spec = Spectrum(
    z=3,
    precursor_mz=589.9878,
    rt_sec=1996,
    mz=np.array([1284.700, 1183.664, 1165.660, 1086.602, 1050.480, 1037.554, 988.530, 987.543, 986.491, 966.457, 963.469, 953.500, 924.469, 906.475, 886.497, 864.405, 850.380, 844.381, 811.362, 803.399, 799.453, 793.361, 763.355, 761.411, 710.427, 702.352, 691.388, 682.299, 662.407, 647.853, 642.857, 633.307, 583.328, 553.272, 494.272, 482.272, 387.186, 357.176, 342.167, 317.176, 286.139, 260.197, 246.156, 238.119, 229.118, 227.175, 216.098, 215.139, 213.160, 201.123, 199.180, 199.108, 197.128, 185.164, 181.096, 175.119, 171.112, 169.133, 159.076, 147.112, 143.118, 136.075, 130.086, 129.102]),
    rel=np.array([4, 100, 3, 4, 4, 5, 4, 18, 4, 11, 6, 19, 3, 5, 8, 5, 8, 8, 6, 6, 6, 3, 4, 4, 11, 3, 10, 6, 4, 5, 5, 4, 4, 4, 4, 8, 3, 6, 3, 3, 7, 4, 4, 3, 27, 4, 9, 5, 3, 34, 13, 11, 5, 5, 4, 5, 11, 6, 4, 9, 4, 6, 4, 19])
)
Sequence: VEGTPTPVTSHTTSIIK (99%)
Elemental formula: C77H130N20O27
Calculated mass: 1766.9414 Da
Backbone bonds with an ion: 11 of 16
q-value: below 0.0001
Organism: Sordaria macrospora
Precursor neutral mass: 1766.942 Da
Stretches of unproven order: V1-E2, S10-H11, T12-I15
Fragment annotation: 147.112 y1, 260.197 y2, 662.407 y6, 886.497 y8, 987.543 y9, 494.272 y9^2+, 1086.602 y10, 1183.664 y11, 1284.700 y12, 642.857 y12^2+, 691.388 y13^2+, 229.118 b2, 286.139 b3, 387.186 b4, 129.102 y1-H2O, 130.086 y1-NH3, 1165.660 y11-H2O, 583.328 y11-H2O^2+, 761.411 y15-H2O^2+, 201.123 a2, 159.076 int. GT, 169.133 int. PV-CO, 171.112 int. TP-CO, 181.096 int. TP-H2O, 197.128 int. PV, 199.108 int. TP, 199.180 int. II-CO, 227.175 int. II, 357.176 int. GTPT

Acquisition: Sample organism: Sordaria macrospora. Sample details: strain: R19027 (wild type); genotype: wild type; genome: PRJNA391581; material: mycelium; time: 7 days; medium: BMM liquid medium; method: trypsin digestion, pH 8. Digested with trypsin.